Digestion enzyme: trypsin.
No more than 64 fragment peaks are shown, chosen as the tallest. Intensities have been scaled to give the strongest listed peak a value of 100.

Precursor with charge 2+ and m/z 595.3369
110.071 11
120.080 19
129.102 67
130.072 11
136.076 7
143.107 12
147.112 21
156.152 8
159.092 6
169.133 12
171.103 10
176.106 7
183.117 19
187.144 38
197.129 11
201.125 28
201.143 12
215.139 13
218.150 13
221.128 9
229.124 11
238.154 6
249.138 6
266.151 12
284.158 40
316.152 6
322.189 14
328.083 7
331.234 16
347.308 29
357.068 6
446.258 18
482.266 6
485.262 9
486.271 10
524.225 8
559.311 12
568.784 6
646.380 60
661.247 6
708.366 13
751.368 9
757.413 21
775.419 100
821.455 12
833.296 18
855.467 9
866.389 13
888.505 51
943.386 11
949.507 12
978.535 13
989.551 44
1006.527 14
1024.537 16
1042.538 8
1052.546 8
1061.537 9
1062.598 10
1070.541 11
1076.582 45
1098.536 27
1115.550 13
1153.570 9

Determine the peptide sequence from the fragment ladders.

Precursor m/z 595.3369 at 2+ works out to 1188.659 Da neutral mass.

y series, reading in from the C-terminus, initial value water plus a proton (19.018):
y1 147.112: +128.094 = K
y2 218.150: +71.038 = A
y3 331.234: +113.084 = L/I
y4 446.258: +115.024 = D
y6 646.380: +200.122 = a gap consistent with L/I + S, or T + V
y7 775.419: +129.039 = E
y8 888.505: +113.086 = L/I
y9 989.551: +101.046 = T
y10 1076.582: +87.031 = S
MH+ - last y ion: 113.08 = L/I

The steps fix LSTLE{200.122}DLAK, where a mass stands for residues that they leave open. Read L as L or I.

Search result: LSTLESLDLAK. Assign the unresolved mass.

200.122 Da is SL, whose residues add up to 200.116.
Whole peptide: calculated 1188.660 Da, measured 1188.659.

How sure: secure
Fragment annotation:
147.112: y1
218.150: y2
331.234: y3
446.258: y4
646.380: y6
775.419: y7
888.505: y8
989.551: y9
1076.582: y10
201.125: b2
129.102: y1-H2O
757.413: y7-H2O
486.271: y9-H2O++
284.158: b3-H2O
187.144: int. TL-CO
197.129: int. TL-H2O
215.139: int. TL
316.152: int. SLD